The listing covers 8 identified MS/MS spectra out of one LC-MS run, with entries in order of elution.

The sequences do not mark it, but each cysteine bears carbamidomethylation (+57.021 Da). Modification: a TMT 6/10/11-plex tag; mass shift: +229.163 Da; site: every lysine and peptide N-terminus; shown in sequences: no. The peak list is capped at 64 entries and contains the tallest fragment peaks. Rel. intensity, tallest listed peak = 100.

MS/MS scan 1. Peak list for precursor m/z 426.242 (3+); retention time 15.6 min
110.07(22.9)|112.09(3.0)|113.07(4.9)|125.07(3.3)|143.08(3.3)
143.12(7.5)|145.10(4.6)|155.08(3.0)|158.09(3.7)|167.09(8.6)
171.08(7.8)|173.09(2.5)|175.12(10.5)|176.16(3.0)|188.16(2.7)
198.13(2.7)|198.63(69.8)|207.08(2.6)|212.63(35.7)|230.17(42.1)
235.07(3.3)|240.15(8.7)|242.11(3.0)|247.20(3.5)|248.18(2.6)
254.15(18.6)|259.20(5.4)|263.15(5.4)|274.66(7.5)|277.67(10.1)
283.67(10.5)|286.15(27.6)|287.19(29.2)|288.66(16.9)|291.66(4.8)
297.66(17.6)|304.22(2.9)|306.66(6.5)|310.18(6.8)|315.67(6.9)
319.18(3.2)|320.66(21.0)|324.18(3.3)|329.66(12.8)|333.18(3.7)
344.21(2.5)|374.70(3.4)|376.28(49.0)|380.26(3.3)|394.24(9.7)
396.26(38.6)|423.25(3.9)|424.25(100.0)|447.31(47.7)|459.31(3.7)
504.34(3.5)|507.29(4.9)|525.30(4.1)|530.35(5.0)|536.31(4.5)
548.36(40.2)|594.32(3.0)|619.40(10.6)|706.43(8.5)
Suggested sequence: GHM(ox)SATAK
Probability: 99%
Close rivals: none
Precursor neutral mass: 1275.704 Da
Order not shown by the fragments: none
Annotation: b2+ 424.25 | y1+ 376.28 | y2+ 447.31 | whole tag 230.17 | y3+ 548.36 | a2+ 396.26 | b2++ 212.63 | b1+ 287.19 | b3++ 286.15 | immonium H 110.07 | b4-H2O++ 320.66 | b4++ 329.66 | y4+ 619.40 | y5+ 706.43 | a1+ 259.20 | y3-H2O+ 530.35 | b3-CH4SO+ 507.29 | int AT-CO 145.10 | int M(ox)S 235.07 | int AT-H2O 155.08 | b4-CH4SO+ 594.32 | int M(ox)S-CO 207.08 | int AT 173.09

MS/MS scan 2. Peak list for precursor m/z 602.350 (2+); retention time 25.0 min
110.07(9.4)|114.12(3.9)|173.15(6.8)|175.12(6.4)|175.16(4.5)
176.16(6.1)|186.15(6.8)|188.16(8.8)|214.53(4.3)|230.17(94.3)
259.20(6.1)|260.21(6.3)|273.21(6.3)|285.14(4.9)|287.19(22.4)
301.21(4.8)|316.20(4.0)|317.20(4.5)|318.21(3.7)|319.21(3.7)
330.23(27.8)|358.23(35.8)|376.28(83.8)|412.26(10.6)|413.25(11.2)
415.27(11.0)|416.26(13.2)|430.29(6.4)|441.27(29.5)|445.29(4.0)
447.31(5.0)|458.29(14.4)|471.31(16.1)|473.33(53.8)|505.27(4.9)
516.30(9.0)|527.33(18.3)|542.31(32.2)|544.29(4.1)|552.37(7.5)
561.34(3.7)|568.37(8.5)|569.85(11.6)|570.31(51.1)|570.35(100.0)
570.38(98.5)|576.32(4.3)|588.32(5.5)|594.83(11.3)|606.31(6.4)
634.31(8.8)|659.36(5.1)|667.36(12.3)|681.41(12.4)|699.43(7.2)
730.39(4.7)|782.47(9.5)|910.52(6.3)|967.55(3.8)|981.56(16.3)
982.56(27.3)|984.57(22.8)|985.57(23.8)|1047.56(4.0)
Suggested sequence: GAM(ox)EPPK
Probability: 90%
Close rivals: none
Precursor neutral mass: 1202.685 Da
Order not shown by the fragments: none
Annotation: parent-CH4SO++ 570.35 | y3+ 570.38 | whole tag 230.17 | y1+ 376.28 | y2+ 473.33 | b4-CH4SO+ 570.31 | b2+ 358.23 | b3-CH4SO+ 441.27 | a2+ 330.23 | b1+ 287.19 | y4-H2O+ 681.41 | b5-CH4SO+ 667.36 | b4+ 634.31 | y3-H2O+ 552.37 | y4+ 699.43 | a4+ 606.31 | a1+ 259.20 | b3+ 505.27

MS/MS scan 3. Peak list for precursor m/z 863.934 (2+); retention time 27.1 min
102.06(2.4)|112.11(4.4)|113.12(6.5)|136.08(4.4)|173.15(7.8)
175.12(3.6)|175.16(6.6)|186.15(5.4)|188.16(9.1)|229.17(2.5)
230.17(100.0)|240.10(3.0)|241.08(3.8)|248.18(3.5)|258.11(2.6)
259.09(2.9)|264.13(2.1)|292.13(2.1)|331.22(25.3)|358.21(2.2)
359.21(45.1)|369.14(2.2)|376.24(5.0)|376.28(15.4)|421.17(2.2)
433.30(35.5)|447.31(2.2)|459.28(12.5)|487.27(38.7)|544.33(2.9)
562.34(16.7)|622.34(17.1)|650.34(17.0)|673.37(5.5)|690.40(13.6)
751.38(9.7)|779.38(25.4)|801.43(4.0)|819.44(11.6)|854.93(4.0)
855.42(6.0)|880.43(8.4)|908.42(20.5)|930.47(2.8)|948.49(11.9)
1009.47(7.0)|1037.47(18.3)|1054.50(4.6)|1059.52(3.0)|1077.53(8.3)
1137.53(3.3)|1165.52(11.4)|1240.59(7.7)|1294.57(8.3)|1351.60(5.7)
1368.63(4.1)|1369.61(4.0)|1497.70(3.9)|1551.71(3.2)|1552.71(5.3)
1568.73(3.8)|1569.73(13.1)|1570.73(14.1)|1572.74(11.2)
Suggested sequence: EQYEEEQEGK
Probability: 99%
Close rivals: none
Precursor neutral mass: 1725.853 Da
Order not shown by the fragments: none
Annotation: whole tag 230.17 | b1+ 359.21 | b2+ 487.27 | y2+ 433.30 | b4+ 779.38 | a1+ 331.22 | b5+ 908.42 | b6+ 1037.47 | a3+ 622.34 | b3+ 650.34 | y3+ 562.34 | y1+ 376.28 | y4+ 690.40 | a2+ 459.28 | y6+ 948.49 | y5+ 819.44 | b7+ 1165.52 | a4+ 751.38 | a5+ 880.43 | y7+ 1077.53 | b8+ 1294.57 | y8+ 1240.59 | a6+ 1009.47 | parent-NH3++ 855.42 | y4-NH3+ 673.37 | immonium Y 136.08 | parent-H2O++ 854.93 | y5-H2O+ 801.43 | int EE-H2O 241.08 | a7+ 1137.53 | y7-H2O+ 1059.52 | int EQ-H2O 240.10 | y3-H2O+ 544.33 | int EE 259.09 | y6-H2O+ 930.47 | int EQ 258.11 | immonium E 102.06 | int QYE 421.17 | int QY-CO 264.13 | int QY 292.13

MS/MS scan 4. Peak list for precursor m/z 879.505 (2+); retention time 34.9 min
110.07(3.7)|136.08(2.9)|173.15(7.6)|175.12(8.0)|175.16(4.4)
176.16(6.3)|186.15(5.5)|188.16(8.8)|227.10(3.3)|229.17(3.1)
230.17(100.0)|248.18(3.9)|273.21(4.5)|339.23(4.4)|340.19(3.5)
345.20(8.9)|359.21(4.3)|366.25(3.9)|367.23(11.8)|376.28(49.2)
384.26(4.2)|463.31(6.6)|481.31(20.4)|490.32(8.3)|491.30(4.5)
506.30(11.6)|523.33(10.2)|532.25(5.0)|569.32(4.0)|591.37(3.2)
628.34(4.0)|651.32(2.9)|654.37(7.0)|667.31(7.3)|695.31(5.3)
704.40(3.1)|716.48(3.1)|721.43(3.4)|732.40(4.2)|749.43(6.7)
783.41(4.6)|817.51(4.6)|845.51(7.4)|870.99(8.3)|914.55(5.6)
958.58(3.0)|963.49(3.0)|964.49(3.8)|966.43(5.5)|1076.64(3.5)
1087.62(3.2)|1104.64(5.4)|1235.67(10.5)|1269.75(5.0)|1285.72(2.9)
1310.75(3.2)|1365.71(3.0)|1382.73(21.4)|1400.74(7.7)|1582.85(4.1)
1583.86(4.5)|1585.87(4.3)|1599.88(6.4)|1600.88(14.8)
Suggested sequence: HRPELIEYDK
Probability: 99%
Close rivals: none
Precursor neutral mass: 1756.995 Da
Order not shown by the fragments: P3-E4
Annotation: whole tag 230.17 | y1+ 376.28 | b9+ 1382.73 | b1+ 367.23 | b2-NH3+ 506.30 | y8+ 1235.67 | b2+ 523.33 | parent-NH3++ 870.99 | y3+ 654.37 | b4+ 749.43 | b7+ 1104.64 | y4+ 783.41 | y2+ 491.30 | a1+ 339.23 | b4-NH3+ 732.40 | immonium H 110.07 | int PEL 340.19 | a7+ 1076.64 | a4+ 721.43 | b7-NH3+ 1087.62 | b9-NH3+ 1365.71 | b6-NH3+ 958.58 | immonium Y 136.08

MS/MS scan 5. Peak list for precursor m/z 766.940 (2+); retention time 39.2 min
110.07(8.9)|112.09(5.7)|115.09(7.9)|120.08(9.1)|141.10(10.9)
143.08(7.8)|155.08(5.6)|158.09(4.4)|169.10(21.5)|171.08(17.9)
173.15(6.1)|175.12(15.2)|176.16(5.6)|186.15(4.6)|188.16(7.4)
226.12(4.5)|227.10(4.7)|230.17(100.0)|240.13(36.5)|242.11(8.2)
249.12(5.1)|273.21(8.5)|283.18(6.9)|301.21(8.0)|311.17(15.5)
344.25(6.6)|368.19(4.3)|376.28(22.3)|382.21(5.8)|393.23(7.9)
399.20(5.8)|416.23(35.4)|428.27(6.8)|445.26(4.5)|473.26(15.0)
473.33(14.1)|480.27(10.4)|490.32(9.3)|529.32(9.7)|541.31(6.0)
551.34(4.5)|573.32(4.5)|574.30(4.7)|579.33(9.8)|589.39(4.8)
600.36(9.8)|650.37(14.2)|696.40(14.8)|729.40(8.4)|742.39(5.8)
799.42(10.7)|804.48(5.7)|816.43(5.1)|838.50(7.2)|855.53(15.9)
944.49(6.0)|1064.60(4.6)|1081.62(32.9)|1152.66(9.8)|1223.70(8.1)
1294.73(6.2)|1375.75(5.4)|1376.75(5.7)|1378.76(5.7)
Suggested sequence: ADIAESQVNK
Probability: 99%
Close rivals: none
Precursor neutral mass: 1531.865 Da
Order not shown by the fragments: none
Annotation: whole tag 230.17 | b2+ 416.23 | y1+ 376.28 | b4+ 600.36 | b3+ 529.32 | y2+ 490.32 | a1+ 273.21 | b5+ 729.40 | b1+ 301.21 | b7+ 944.49 | y5+ 804.48 | b6+ 816.43 | y3+ 589.39

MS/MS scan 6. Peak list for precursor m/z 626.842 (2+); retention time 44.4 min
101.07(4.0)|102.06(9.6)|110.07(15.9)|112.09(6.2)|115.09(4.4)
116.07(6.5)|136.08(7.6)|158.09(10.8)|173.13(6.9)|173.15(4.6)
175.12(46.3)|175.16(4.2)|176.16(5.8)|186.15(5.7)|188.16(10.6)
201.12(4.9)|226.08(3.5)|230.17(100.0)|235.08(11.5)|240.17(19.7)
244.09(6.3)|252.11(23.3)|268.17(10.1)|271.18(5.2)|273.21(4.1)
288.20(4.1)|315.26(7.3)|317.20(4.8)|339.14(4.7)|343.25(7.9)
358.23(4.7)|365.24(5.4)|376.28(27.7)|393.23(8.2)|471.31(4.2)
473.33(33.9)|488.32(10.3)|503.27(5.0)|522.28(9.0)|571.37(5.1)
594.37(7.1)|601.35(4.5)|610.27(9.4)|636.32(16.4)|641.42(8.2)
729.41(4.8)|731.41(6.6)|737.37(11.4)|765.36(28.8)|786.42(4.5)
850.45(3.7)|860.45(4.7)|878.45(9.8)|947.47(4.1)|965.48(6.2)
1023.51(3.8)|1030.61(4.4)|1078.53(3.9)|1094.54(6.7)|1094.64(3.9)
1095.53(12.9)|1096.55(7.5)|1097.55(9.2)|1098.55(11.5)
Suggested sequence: YENELSLR
Probability: 95%
Close rivals: none
Precursor neutral mass: 1251.669 Da
Order not shown by the fragments: none
Annotation: whole tag 230.17 | y1+ 175.12 | b4+ 765.36 | b3+ 636.32 | a4+ 737.37 | y1-NH3+ 158.09 | y4+ 488.32 | b5+ 878.45 | immonium E 102.06 | b2+ 522.28 | b1+ 393.23 | immonium Y 136.08 | y6+ 731.41 | b6+ 965.48 | immonium R-NH3 112.09 | a1+ 365.24 | y2-NH3+ 271.18 | y7+ 860.45 | b6-H2O+ 947.47 | y2+ 288.20 | a5+ 850.45

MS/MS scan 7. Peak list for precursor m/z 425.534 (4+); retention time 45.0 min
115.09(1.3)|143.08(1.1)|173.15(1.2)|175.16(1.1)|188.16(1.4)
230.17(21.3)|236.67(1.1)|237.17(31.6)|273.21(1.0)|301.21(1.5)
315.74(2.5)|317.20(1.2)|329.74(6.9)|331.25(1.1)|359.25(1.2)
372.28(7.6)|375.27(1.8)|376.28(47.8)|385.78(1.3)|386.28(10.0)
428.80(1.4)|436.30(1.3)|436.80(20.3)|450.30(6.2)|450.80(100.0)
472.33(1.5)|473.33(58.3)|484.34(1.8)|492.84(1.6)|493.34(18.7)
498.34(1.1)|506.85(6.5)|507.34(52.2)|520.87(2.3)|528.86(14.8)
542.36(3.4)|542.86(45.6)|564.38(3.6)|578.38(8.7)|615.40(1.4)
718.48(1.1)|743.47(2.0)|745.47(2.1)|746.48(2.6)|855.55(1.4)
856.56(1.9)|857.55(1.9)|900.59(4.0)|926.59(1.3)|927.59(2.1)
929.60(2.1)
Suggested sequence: AKLELAAAPK
Probability: 99%
Close rivals: none
Precursor neutral mass: 1698.107 Da
Order not shown by the fragments: none
Annotation: b4++ 450.80 | y2+ 473.33 | b5++ 507.34 | y1+ 376.28 | b6++ 542.86 | y2++ 237.17 | whole tag 230.17 | b3++ 386.28 | b7++ 578.38 | b2++ 329.74 | b4+ 900.59 | b1+ 301.21 | y4+ 615.40 | int AA-CO 115.09 | y1-NH3+ 359.25 | int AA 143.08 | b5-H2O++ 498.34 | a1+ 273.21

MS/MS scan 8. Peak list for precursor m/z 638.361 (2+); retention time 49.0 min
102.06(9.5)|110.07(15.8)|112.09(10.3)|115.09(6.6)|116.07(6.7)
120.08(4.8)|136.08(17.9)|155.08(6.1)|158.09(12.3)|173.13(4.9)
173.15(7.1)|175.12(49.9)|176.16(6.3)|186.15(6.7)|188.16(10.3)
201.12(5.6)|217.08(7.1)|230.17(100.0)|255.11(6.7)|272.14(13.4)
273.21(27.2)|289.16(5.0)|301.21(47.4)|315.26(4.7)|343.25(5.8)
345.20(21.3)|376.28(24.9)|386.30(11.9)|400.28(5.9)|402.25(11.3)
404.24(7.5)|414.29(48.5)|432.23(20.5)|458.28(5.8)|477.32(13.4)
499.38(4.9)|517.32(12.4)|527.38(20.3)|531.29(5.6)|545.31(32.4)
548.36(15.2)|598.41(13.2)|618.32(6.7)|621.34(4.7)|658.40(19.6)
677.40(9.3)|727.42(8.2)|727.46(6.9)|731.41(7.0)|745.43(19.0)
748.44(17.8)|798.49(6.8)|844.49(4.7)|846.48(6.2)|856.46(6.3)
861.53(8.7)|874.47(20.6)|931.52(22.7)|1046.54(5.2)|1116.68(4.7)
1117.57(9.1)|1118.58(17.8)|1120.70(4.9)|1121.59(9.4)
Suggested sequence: DSIISEINR
Probability: 99%
Close rivals: none
Precursor neutral mass: 1274.707 Da
Order not shown by the fragments: none
Annotation: whole tag 230.17 | y1+ 175.12 | b3+ 545.31 | y8+ 931.52 | b1+ 345.20 | b6+ 874.47 | b2+ 432.23 | b4+ 658.40 | b5+ 745.43 | y2-NH3+ 272.14 | a3+ 517.32 | y1-NH3+ 158.09 | y3+ 402.25 | immonium R-NH3 112.09 | immonium E 102.06 | b5-H2O+ 727.42 | a2+ 404.24 | y6+ 731.41 | y5+ 618.32 | b6-H2O+ 856.46 | a6+ 846.48 | y4+ 531.29 | y2+ 289.16 | y7+ 844.49
Likely interfering peptide: ALIAEATK, charge 2, m/z 637.91; its peaks: y1+ 376.28 | b2+ 414.29 | y2+ 477.32 | b3+ 527.38 | y3+ 548.36 | b4+ 598.41 | y4+ 677.40 | b5+ 727.46 | y5+ 748.44 | b6+ 798.49 | y6+ 861.53

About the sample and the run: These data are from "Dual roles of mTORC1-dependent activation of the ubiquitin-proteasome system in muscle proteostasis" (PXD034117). Derived from Mus musculus. Sample details: material: skeletal muscle. Digestion: trypsin. Instrument | Q Exactive HF.